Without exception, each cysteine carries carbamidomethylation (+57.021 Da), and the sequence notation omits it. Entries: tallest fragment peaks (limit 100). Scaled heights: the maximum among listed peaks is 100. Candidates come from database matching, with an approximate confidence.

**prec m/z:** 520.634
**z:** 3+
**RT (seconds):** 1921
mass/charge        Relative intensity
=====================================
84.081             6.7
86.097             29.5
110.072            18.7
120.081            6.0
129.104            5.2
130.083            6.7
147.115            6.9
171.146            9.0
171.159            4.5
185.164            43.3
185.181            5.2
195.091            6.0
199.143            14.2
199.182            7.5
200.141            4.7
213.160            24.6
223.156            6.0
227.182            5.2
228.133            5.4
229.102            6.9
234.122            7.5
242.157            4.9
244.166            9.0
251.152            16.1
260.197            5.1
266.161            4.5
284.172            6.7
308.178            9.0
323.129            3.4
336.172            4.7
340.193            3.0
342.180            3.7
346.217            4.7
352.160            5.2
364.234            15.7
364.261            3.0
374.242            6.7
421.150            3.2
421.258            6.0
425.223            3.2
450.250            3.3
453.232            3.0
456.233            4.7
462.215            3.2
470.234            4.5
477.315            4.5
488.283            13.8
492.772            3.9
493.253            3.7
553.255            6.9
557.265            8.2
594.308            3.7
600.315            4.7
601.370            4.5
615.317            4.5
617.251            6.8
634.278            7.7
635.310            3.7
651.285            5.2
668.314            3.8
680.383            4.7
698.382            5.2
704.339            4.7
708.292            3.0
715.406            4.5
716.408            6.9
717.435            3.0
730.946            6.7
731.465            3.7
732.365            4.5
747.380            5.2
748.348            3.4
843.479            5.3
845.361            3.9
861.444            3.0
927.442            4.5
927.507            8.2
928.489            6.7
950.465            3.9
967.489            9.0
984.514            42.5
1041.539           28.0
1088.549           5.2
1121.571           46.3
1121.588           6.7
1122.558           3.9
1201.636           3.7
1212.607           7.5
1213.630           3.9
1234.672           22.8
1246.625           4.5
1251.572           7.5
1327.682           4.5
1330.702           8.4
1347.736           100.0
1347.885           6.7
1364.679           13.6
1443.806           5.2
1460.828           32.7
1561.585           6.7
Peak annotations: [(147.115, "y1"), (260.197, "y2"), (374.242, "y3"), (488.283, "y4"), (601.370, "y5"), (715.406, "y6"), (927.507, "y8"), (984.514, "y9"), (1121.571, "y10"), (1234.672, "y11"), (1347.736, "y12"), (1460.828, "y13"), (213.160, "b2"), (129.104, "y1-18"), (698.382, "y6-17"), (967.489, "y9-17"), (1330.702, "y12-17"), (1443.806, "y13-17"), (185.164, "a2"), (223.156, "internal-LH-28"), (251.152, "internal-LH"), (342.180, "internal-NLN"), (364.234, "internal-ILH"), (421.258, "internal-ILHG"), (84.081, "imm K-17"), (86.097, "imm L/I"), (110.072, "imm H")]
Proposed peptides:
1) VLILHGPDNLNNLK [0.99]
Mods: none
Molecular formula: C70H118N20O20
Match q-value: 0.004

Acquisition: Origin (species): Schistosoma haematobium. Experimental condition: run type: fraction series; strain: Egyptian strain; extract: OFFGEL fraction, trypsin digest; fraction: 16. For digestion, trypsin was used. Acquired on TripleTOF 5600.